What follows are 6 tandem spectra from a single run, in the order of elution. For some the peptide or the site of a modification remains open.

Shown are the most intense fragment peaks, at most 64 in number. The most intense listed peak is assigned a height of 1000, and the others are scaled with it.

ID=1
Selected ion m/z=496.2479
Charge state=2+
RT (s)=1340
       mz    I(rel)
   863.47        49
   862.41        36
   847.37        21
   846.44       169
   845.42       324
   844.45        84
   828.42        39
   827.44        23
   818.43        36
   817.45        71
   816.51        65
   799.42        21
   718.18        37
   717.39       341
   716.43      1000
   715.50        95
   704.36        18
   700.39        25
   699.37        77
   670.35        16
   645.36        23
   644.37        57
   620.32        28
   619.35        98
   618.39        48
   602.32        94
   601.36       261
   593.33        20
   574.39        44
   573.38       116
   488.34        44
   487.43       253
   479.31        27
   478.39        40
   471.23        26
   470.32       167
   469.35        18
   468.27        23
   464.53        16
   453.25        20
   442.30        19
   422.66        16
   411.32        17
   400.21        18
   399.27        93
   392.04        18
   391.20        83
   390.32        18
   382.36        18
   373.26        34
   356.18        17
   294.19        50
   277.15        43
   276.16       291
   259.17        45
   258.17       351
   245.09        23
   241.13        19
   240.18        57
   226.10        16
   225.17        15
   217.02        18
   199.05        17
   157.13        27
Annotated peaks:
258.17 → y_2-H2O
276.16 → y_2
373.26 → y_3-H2O
391.20 → y_3
392.04 → y_3 13C
399.27 → b_3
400.21 → b_3 13C
470.32 → b_4
471.23 → b_4 13C
487.43 → prec-H2O²⁺
573.38 → a_5
593.33 → y_5
601.36 → b_5
602.32 → b_5 13C
699.37 → b_6-NH3
700.39 → b_6-NH3 13C
716.43 → b_6
717.39 → b_6 13C
827.44 → b_7-H2O
828.42 → b_7-NH3
845.42 → b_7
846.44 → b_7 13C
Proposed sequence: RIEAMN(+0.98)EK, almost certain
Mods: deamidation on N6
Molecular formula: C40H70N12O15S
Share of listed intensity explained: 72%

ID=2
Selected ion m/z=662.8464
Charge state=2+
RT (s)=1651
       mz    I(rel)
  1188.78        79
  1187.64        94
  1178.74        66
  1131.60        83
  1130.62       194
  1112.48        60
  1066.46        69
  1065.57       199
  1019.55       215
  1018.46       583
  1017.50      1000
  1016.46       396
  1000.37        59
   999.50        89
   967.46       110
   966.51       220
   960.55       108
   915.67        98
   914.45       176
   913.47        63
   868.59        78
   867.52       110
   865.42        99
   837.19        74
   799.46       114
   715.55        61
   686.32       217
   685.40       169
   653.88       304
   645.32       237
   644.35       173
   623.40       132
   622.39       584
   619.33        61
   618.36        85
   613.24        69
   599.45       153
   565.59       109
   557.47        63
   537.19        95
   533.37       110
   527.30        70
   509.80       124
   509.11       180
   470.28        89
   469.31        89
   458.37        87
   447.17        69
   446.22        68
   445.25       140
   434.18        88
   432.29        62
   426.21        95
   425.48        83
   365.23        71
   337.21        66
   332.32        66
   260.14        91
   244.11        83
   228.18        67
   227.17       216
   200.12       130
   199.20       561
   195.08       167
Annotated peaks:
195.08 → b_2
260.14 → y_2
337.21 → a_4
365.23 → b_4
458.37 → y_4
533.37 → b_11²⁺
537.19 → b_6
653.88 → prec-H2O²⁺
867.52 → b_9
868.59 → b_9 13C
960.55 → y_9
966.51 → b_10
967.46 → b_10 13C
1065.57 → b_11
1066.46 → b_11 13C
1112.48 → y_11-H2O
1130.62 → y_11
1131.60 → y_11 13C
1178.74 → b_12
1187.64 → y_12
1188.78 → y_12 13C
Proposed sequence: HGGIGN(+0.98)NSEVVIK, more likely than not; alternatively HGGIGNN(+0.98)SEVVIK, less likely
The doubt is over which residue is modified.

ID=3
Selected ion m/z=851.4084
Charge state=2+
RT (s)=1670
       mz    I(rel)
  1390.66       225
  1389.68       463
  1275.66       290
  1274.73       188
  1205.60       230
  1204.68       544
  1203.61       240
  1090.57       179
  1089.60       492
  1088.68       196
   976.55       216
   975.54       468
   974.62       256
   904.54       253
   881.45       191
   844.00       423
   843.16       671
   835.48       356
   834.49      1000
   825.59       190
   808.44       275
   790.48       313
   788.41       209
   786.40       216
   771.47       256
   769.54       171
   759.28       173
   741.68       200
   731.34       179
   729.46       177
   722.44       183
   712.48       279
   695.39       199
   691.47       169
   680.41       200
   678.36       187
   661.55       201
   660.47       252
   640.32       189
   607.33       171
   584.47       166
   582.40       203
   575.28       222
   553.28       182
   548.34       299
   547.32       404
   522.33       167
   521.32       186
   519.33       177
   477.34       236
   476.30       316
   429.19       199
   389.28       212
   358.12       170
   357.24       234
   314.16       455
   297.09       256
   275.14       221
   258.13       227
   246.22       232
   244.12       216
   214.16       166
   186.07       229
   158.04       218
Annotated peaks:
158.04 → a_2
186.07 → b_2
246.22 → y_2
297.09 → b_3-NH3
314.16 → b_3
357.24 → y_3-H2O
476.30 → y_4
547.32 → y_5
660.47 → y_6
771.47 → y_7-H2O
904.54 → y_8
975.54 → y_9
976.55 → y_9 13C
1089.60 → y_10
1090.57 → y_10 13C
1203.61 → y_11
1274.73 → y_12
Proposed sequence: NAQNANNAN(+0.98)ELATEVK, more likely than not; alternatively NAQNANN(+0.98)ANELATEVK, less likely
The doubt is over which residue is modified.

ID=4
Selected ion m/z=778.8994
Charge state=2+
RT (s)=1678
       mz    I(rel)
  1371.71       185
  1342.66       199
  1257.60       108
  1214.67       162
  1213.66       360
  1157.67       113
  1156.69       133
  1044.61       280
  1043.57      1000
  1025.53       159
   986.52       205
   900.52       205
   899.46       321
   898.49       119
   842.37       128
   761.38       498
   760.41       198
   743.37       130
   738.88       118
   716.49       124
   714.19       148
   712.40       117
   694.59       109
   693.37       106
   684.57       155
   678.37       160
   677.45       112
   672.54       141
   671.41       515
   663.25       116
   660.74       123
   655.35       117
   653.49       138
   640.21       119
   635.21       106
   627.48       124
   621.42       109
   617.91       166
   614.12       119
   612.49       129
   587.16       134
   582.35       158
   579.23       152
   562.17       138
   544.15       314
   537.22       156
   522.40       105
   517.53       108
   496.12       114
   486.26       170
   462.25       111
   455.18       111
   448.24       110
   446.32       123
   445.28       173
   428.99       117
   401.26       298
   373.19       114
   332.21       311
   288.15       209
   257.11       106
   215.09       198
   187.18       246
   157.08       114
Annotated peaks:
187.18 → a_2
215.09 → b_2
257.11 → y_2-H2O
332.21 → y_3
373.19 → a_4
401.26 → b_4
445.28 → y_4
486.26 → a_5
522.40 → y_11²⁺
671.41 → y_6
672.54 → y_6 13C
842.37 → y_8
899.46 → y_9
900.52 → y_9 13C
986.52 → y_10
1025.53 → y_11-H2O
1043.57 → y_11
1044.61 → y_11 13C
1156.69 → y_12
1157.67 → y_12 13C
1213.66 → y_13
1214.67 → y_13 13C
1342.66 → y_14
Proposed sequence: ITQ(+0.98)GLGSGGNPEIGQK, highly likely
Mods: deamidation on Q3
Molecular formula: C65H109N19O25
Share of listed intensity explained: 49%

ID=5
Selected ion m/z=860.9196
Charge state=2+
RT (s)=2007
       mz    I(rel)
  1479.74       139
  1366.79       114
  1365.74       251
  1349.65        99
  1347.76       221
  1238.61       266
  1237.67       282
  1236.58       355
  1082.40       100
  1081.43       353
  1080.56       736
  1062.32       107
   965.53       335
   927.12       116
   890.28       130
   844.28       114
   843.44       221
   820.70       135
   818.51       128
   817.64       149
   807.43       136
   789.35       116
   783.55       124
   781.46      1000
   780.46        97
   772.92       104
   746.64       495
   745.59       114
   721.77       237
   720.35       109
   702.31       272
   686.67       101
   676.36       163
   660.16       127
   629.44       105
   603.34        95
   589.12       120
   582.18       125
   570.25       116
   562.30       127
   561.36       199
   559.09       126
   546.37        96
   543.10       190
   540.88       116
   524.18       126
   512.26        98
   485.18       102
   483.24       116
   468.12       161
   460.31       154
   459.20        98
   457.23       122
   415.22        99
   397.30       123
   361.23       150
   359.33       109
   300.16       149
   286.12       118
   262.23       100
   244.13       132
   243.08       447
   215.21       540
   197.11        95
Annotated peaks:
215.21 → a_2
243.08 → b_2
262.23 → y_2
361.23 → y_3
457.23 → a_4
460.31 → y_4
483.24 → y_9²⁺
485.18 → b_4
540.88 → y_10²⁺
561.36 → y_5
676.36 → y_6
807.43 → y_7
965.53 → y_9
1080.56 → y_10
1081.43 → y_10 13C
1236.58 → y_12
1237.67 → y_12 13C
1365.74 → y_13
1366.79 → y_13 13C
Proposed sequence: EIIEGVN(+0.98)GTMDTVVDK, highly likely
Mods: deamidation on N7
Molecular formula: C72H121N17O29S
Share of listed intensity explained: 40%

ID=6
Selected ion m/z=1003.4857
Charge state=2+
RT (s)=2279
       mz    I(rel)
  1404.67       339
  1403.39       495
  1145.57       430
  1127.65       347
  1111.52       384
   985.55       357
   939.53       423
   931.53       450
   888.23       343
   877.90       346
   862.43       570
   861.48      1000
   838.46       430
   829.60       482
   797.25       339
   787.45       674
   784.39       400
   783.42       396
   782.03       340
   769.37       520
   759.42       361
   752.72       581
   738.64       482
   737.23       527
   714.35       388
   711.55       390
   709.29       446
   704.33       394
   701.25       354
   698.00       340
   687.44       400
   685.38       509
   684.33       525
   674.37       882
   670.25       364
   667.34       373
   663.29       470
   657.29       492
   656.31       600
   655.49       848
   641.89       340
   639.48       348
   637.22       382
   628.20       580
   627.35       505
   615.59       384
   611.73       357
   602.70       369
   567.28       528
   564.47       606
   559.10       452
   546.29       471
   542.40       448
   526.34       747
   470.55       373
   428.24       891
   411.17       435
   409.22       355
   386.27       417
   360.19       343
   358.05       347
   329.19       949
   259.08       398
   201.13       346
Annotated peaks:
329.19 → b_3
428.24 → b_4
663.29 → y_6
674.37 → b_6
769.37 → b_7-H2O
787.45 → b_7
861.48 → y_8
862.43 → y_8 13C
1145.57 → b_10
Proposed sequence: TINVMDIQTEPTVVEETS, highly likely
Mods: none
Molecular formula: C84H140N20O34S
Share of listed intensity explained: 21%

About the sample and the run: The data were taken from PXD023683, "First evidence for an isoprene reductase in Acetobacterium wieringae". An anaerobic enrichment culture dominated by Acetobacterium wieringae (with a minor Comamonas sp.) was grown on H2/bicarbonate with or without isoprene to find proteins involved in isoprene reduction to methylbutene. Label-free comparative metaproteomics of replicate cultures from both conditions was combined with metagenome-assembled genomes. Sample conditions: organism: enrichment culture (Acetobacterium wieringae and Comamonas sp.); material: cells; medium: H2/bicarbonate minimal medium; treatment: isoprene; time: 10 days. Enzyme: trypsin. Spectra were acquired by HCD fragmentation; the instrument was Orbitrap Fusion Lumos. MS2 resolution: low (0.5 m/z tolerance).